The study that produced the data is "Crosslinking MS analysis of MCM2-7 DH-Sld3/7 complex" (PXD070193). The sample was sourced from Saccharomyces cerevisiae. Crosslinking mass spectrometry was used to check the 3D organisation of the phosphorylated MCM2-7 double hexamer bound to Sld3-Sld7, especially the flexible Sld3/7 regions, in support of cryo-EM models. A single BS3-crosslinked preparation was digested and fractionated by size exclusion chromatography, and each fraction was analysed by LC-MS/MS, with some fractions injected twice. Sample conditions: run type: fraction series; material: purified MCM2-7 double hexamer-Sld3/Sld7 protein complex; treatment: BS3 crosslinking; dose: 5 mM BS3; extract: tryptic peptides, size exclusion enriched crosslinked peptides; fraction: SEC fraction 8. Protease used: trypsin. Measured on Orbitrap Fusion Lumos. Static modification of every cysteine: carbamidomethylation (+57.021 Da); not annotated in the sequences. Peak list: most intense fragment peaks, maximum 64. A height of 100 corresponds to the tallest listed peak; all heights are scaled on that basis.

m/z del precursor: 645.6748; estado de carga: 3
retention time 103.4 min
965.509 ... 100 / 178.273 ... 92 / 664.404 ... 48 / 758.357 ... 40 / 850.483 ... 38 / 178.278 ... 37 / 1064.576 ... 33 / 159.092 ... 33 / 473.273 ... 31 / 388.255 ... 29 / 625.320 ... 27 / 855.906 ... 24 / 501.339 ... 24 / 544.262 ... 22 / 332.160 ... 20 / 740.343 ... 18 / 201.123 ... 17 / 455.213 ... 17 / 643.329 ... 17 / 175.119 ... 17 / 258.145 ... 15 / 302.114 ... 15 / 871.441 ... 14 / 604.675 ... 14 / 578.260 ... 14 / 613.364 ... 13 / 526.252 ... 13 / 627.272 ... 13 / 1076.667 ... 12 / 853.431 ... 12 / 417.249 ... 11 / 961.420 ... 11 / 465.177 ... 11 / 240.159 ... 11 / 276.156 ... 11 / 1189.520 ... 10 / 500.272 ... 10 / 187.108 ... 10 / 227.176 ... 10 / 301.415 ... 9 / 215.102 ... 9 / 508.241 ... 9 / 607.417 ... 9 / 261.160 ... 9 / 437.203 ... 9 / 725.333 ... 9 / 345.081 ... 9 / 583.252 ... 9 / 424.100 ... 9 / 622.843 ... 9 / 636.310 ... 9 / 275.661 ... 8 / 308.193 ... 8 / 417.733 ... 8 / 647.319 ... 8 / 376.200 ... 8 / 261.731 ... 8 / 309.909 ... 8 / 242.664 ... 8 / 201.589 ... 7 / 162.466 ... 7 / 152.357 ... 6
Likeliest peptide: EELTAVDIVDWYLLQK, 0.99
Modified residues: none
Chemical formula: C90H139N19O28
Precursor error: -0.6 ppm
Share of listed intensity explained: 52%
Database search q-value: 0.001
Taxon: Saccharomyces cerevisiae
Precursor neutral mass: 1934.003 Da
Peptide ends: one end was not made by the enzyme
Identified fragments: 388.255 (y3) | 501.339 (y4) | 664.404 (y5) | 850.483 (y6) | 965.509 (y7) | 1064.576 (y8) | 544.262 (b5) | 643.329 (b6) | 758.357 (b7) | 871.441 (b8) | 258.145 (y2-NH3) | 455.213 (b4-H2O) | 526.252 (b5-H2O) | 625.320 (b6-H2O) | 740.343 (b7-H2O) | 853.431 (b8-H2O) | 187.108 (internal-VD-CO) | 215.102 (internal-VD) | 227.176 (internal-LL) | 302.114 (internal-DW) | 465.177 (internal-DWY) | 578.260 (internal-DWYL) | 159.092 (imm. W)